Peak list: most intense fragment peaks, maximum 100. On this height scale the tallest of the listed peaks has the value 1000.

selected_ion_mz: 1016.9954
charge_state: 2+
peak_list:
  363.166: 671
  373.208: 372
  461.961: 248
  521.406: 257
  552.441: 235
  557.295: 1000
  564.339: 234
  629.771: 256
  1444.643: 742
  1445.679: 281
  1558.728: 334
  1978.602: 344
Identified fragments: 373.208 -> y3 +PEK; 557.295 -> y5 +PS; 1444.643 -> y13; 363.166 -> b3 +YAQ
Assignment: YAQILNNTNTDDIPSPEK
Estimated confidence: 60%

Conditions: The sample was prepared from Flavobacterium johnsoniae. The sample: strain: CJ1827 (streptomycin-resistant derivative of ATCC 17061); material: cell lysate; medium: Casitone Yeast Extract (CYE); extract: anti-GFP co-immunoprecipitation after DSSO cross-linking. Digested with trypsin. The mass spectrometer was Q Exactive Plus. Fragments with a clear isotope pattern were recalculated as singly charged ions.